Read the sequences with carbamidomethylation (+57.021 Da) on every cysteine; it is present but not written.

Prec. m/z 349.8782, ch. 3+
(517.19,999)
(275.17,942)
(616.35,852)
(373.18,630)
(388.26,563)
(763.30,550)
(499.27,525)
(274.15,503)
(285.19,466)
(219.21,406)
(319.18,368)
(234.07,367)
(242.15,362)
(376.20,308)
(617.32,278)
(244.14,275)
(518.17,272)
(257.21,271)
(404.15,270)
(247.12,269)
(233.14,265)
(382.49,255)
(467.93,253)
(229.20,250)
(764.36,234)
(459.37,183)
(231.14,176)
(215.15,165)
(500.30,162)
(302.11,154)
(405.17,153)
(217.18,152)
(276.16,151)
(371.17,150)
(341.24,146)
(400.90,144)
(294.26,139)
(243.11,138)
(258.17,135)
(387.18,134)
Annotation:
275.17,y2
388.26,y3
517.19,y4
616.35,y5
763.30,y6
382.49,y6^2
467.93,y8^2
285.19,b3
387.18,b7^2
518.17,y4 iso1
617.32,y5 iso1
764.36,y6 iso1
ID: IGNFVEIKK
Estimated confidence: 0.99
Intensity explained: 45%; Backbone bonds with an ion: 6 of 8; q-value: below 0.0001; Protein match: Bifunctional protein GlmU (glmU, P14192); Position in protein: 344-352; Neutral mass: 1046.613 Da

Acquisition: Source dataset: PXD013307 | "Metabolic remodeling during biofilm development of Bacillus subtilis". Material from Bacillus subtilis subsp. subtilis NCIB 3610 = ATCC 6051 = DSM 10 was analysed. Sample conditions: strain: NCIB 3610; material: pellicle biofilm cells; time: 28 h. Enzyme: trypsin. Peptide fragmentation: HCD. The fragment scans are low resolution (about ±0.5 m/z).